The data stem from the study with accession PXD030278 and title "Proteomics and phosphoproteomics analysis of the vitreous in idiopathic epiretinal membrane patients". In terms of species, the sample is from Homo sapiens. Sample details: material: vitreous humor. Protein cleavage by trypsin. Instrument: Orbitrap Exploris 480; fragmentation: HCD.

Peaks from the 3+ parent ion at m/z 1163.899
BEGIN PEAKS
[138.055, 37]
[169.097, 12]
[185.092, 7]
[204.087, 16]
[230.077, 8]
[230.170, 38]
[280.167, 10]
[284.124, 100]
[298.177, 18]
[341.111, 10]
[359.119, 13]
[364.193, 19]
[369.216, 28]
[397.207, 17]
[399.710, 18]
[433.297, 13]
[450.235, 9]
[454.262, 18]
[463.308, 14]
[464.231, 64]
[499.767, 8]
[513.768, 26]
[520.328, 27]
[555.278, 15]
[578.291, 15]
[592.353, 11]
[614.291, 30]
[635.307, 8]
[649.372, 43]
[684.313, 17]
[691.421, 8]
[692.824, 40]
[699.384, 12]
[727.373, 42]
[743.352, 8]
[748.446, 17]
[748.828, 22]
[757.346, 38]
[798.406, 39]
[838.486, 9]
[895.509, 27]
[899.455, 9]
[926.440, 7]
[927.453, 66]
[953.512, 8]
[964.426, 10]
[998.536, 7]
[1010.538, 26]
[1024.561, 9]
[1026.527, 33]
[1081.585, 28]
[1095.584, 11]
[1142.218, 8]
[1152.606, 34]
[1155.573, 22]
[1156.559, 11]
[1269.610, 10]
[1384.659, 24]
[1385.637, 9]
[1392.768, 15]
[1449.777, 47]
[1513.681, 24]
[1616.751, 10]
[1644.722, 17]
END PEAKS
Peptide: [TMT6plex]-SHC[Carbamidomethyl]IAEVENDEMPADLPSLAADFVE[Carbamidomethyl]SK[TMT6plex]
Probability: 70%
Other contenders: none of these (30%)
Assignments: 284.12 -> int. PAD, 927.45 -> b6, 464.23 -> b6++, 1449.78 -> y11, 649.37 -> y3, 727.37 -> b4, 692.82 -> b10++, 798.41 -> b5, 230.17 -> whole tag, 757.35 -> b11++, 1152.61 -> y8, 1026.53 -> b7, 614.29 -> b3, 1081.59 -> y7, 369.22 -> int. PSLA, 895.51 -> y5, 513.77 -> b7++, 1010.54 -> y6, 1513.68 -> b11, 1384.66 -> b10, 748.83 -> b11-NH3++, 1155.57 -> b8, 364.19 -> b4++, 454.26 -> b2, 399.71 -> b5++, 298.18 -> int. LPS, 1644.72 -> b12, 748.45 -> y4, 397.21 -> int. PADL, 684.31 -> b10-NH3++, 578.29 -> b8++, 555.28 -> int. PSLAAD, 463.31 -> y2, 359.12 -> int. END, 169.10 -> int. PA, 699.38 -> a4, 341.11 -> int. END-H2O, 1269.61 -> b9, 280.17 -> int. LPS-H2O, 964.43 -> b15++, 230.08 -> int. ND, 635.31 -> b9++, 998.54 -> a7, 185.09 -> int. PS